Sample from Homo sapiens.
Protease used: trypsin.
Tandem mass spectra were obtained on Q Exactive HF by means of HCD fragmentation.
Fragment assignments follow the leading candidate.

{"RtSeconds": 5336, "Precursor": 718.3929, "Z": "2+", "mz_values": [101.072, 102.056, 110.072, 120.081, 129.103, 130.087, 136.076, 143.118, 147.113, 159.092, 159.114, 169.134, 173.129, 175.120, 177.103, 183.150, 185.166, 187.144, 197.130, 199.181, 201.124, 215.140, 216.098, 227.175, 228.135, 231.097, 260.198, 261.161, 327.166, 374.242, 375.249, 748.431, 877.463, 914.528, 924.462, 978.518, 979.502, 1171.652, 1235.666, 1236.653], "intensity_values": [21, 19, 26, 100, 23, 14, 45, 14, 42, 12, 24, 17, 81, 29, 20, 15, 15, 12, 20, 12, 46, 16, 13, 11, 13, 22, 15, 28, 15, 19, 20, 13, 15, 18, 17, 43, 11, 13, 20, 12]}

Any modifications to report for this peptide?
Yes, it has oxidation on M9.

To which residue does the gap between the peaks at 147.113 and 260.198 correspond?
Spacing 113.085 -> leucine or isoleucine (L/I), residue mass 113.084.

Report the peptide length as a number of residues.
13 amino acid residues.

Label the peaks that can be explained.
{"y1 +K": 147.113, "y2 +L": 260.198, "y6": 748.431, "y8 +TE": 978.518, "y11 +SGL": 1235.666, "b2 +SL": 201.124, "y1-H2O": 129.103, "y1-NH3": 130.087, "y8-CH4SO": 914.528, "b4-H2O": 327.166, "a2": 173.129, "imm E": 102.056}

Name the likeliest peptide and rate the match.
1) SLSGLTEVM[+15.9949]EILK (confident)